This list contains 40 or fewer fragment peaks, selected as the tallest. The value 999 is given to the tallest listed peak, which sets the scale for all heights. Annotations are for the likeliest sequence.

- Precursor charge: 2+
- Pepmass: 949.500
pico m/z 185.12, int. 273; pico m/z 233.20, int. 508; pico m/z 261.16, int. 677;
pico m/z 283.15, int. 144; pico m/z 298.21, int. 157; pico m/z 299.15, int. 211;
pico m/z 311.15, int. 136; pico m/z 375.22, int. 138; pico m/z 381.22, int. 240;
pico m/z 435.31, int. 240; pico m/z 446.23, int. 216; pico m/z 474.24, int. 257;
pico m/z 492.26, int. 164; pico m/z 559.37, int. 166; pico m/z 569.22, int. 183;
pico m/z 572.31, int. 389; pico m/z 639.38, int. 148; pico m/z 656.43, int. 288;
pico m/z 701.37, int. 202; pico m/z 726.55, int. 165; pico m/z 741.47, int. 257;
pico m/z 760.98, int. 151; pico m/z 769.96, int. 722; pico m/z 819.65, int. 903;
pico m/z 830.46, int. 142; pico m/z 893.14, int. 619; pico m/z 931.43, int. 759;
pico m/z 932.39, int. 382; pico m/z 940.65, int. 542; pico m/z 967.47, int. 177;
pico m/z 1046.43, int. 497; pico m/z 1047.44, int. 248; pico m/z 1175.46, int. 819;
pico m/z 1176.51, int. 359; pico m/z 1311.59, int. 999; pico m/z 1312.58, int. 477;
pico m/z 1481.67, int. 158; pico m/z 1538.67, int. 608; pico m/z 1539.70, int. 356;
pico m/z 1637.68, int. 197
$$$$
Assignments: y1 = 185.12 | a2 = 233.20 | b2 = 261.16 | y2 = 298.21 | y3 = 435.31 | a5 = 446.23 | b5 = 474.24 | a6 = 559.37 | b6-H2O = 569.22 | y4 = 572.31 | y10++ = 656.43 | y5 = 701.37 | y12++ = 741.47 | y13-H2O++ = 760.98 | y13++ = 769.96 | y14++ = 819.65 | y6 = 830.46 | y15++ = 893.14 | y7 = 931.43 | y7 isotope = 932.39 | p-H2O++ = 940.65 | b9 = 967.47 | y8 = 1046.43 | y8 isotope = 1047.44 | y9 = 1175.46 | y9 isotope = 1176.51 | y10 = 1311.59 | y10 isotope = 1312.58 | y12 = 1481.67 | y13 = 1538.67 | y13 isotope = 1539.70 | y14 = 1637.68
Peptide call: IFVGGIK[Label:13C(6)15N(2)]EDTEEHHLR[Label:13C(6)15N(4)]
Certainty: 75%
Alternative assignments: LFVGGIK[Label:13C(6)15N(2)]EDTEEHHLR[Label:13C(6)15N(4)] 25%
The sequence fits with Ile and with Leu.
Measured neutral mass: 1896.985 Da

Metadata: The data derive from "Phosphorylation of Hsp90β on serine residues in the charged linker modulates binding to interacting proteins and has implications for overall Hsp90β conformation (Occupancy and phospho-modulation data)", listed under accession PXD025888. The sample analysed here came from Homo sapiens. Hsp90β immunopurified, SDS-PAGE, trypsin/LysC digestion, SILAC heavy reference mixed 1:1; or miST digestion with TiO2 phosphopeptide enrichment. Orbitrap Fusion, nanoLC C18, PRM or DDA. Run on Orbitrap Fusion. Fragment masses are of low resolution, good to about 0.5 m/z.